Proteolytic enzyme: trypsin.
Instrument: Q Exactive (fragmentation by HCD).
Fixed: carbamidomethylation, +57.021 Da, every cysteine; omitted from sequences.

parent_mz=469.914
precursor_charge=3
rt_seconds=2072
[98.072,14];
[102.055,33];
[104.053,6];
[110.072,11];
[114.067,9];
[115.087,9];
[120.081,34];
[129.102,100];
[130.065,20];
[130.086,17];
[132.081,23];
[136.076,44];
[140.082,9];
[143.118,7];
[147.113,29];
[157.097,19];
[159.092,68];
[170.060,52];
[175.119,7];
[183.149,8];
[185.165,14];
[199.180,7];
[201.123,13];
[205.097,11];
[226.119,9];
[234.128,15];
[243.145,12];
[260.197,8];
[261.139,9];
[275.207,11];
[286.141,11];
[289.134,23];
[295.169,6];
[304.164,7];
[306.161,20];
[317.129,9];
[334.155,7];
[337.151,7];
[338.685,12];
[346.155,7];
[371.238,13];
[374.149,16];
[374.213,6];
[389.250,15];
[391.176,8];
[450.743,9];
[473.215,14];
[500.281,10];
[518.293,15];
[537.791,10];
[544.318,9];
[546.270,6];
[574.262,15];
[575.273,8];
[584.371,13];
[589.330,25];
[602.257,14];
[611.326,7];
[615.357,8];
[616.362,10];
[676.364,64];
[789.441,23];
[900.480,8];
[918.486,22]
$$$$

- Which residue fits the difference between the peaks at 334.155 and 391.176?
  Difference 57.021, in line with glycine (G) (residue mass 57.021).

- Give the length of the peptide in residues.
  Peptide length = 12 residues.

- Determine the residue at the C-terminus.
  Lysine, i.e. K.

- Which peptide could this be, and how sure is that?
  1. WFGVELSAENKK | confident, 99%

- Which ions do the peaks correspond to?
  imm E (102.055) | imm F (120.081) | y1-H2O (129.102) | y1-NH3 (130.086) | y1 (147.113) | imm W (159.092) | y2 (275.207) | GVE internal (286.141) | y5²⁺ (295.169) | FGV internal (304.164) | a2 (306.161) | b2 (334.155) | y6²⁺ (338.685) | y3-H2O (371.238) | y3 (389.250) | b3 (391.176) | y8-H2O²⁺ (450.743) | y4-H2O (500.281) | y4 (518.293) | y10²⁺ (537.791) | y5 (589.330) | y11²⁺ (611.326) | y6 (676.364) | y7 (789.441) | y8-H2O (900.480) | y8 (918.486)